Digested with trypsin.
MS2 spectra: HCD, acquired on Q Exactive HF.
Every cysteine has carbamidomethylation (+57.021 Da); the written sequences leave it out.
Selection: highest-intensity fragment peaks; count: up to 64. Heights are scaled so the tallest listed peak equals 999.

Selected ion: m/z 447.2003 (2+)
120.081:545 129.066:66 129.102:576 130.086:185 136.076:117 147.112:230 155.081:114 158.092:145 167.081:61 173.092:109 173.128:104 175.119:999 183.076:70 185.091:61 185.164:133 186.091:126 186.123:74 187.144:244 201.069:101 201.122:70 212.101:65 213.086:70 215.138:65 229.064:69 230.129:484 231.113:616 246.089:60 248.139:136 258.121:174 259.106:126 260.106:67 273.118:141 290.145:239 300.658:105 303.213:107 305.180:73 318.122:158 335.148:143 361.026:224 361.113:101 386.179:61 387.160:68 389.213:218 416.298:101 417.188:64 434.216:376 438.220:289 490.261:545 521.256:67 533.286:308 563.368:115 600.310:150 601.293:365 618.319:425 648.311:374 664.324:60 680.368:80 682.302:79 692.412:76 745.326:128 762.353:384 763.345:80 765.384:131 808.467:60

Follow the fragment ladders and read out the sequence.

The precursor ion at m/z 447.2003 carries charge 2+, so its neutral mass is 892.386 Da.

y ions in order from the C-terminus, measured from water plus a proton (19.018):
y1 175.119: +156.101 = R
y2 335.148: +160.029 = C(+57.02)
y3 434.216: +99.068 = V
y4 533.286: +99.070 = V
y5 648.311: +115.025 = D
y6 762.353: +114.042 = N
Intact peptide (MH+) less the final y ion: 131.04 = M

Reading the b ions from the N-terminus, with a proton (1.007) as the start:
b2 246.089: +245.082 = possibly M + N (order not shown)
b3 361.113: +115.024 = D

The spectrum is assigned to MNDVVCR, calculated mass 892.390 Da.

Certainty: 0.99
Fragment ions: y1-NH3 (158.092), y1 (175.119), b2-NH3 (229.064), b2 (246.089), y2-NH3 (318.122), y2 (335.148), b3 (361.113), y3-NH3 (417.188), y3 (434.216), y4 (533.286), y5 (648.311), y6-NH3 (745.326), y6 (762.353)
Likely interfering peptide: QFQTVDR (2+, m/z 447.23): y2 (290.145), y3 (389.213), y4 (490.261), y5 (618.319), y6 (765.384)